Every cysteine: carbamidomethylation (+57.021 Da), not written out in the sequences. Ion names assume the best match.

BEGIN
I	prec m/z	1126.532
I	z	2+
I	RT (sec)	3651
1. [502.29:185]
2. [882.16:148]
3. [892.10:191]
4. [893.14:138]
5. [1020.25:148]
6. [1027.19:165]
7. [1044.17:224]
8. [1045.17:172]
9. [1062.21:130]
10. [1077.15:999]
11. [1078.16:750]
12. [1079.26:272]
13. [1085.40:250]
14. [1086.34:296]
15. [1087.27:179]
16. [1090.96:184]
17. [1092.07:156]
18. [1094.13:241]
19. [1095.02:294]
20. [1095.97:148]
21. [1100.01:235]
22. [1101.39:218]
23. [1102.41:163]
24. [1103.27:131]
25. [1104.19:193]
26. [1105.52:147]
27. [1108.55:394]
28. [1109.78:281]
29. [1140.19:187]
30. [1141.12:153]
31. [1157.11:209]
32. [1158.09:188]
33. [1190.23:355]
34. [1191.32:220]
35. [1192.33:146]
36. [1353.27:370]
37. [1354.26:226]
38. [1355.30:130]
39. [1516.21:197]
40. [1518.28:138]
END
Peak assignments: 882.16 [b7-NH3], 892.10 [y7], 893.14 [y7 iso1], 1020.25 [y8], 1044.17 [b8-H2O], 1062.21 [b8], 1077.15 [y9], 1078.16 [y9 iso1], 1157.11 [b9-H2O], 1158.09 [b9-H2O iso1], 1190.23 [y10], 1191.32 [y10 iso1], 1353.27 [y11], 1354.26 [y11 iso1]
Call: TVEYNEYYLGQM(ox)NELLTR
Confidence: probable, 90%
PTMs: oxidation on M12; Bonds covered: 5 of 17; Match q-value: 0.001; Stretches of unproven order: T1-Y7, M12-R18

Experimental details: Peptides were produced with trypsin as the protease. Note that fragmentation was by CID. Fragment tolerance: 0.5 m/z.